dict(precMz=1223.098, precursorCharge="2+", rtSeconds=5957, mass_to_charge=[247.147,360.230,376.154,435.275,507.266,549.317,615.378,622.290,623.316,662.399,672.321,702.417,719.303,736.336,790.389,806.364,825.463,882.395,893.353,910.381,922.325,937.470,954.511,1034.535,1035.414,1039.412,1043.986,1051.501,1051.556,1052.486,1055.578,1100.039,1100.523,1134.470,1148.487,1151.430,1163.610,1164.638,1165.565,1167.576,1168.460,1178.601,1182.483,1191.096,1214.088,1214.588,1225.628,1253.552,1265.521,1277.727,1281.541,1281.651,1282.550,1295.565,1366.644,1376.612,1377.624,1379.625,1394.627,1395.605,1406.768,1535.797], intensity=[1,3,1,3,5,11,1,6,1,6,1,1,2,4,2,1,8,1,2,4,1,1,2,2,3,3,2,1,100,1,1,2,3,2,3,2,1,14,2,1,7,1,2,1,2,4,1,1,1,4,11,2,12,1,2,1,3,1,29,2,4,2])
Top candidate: VFIM[+15.9949]DNC[+71.0371]EELIPEYLNFIR
How sure: 99%
Other contenders: none in contention
Modified residues: oxidation on M4 and propionamide on C7; Formula: C111H169N25O33S2; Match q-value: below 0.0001; Source protein: Heat shock protein HSP 90-alpha (HSP90AA1, P07900); Taxon: Homo sapiens; Residues whose order the peaks leave open: V1-F2, F17-R19
Marked peaks: y8 at 1051.556, b11 at 1394.627, y9 at 1164.638, b10 isotope at 1282.550, y4 at 549.317, b10 at 1281.541, y6 at 825.463, b9 at 1168.460, y5 at 662.399, b5 at 622.290, b4 at 507.266, b7 at 910.381, precursor-NH3++ at 1214.588, b6 at 736.336, y10 at 1277.727, y11 at 1406.768, y3 at 435.275, b3 at 360.230, b8 at 1039.412, b11-NH3 at 1377.624, b7-NH3 at 893.353, b6-NH3 at 719.303, y12 at 1535.797, y8-NH3 at 1034.535, b9-NH3 at 1151.430, a11 at 1366.644, y17++ at 1100.039, y7 at 954.511, precursor-H2O++ at 1214.088, b11-H2O at 1376.612, b2 at 247.147, precursor-CH4SO++ at 1191.096, y7-NH3 at 937.470, internal-IM[+15.9949]D at 376.154, a10 at 1253.552

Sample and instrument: Organism: Homo sapiens. Sample details: material: cerebral cortex; clinical group: chronic traumatic encephalopathy; extract: sarkosyl-insoluble fraction. The proteins had been digested by trypsin. Instrument | timsTOF Pro.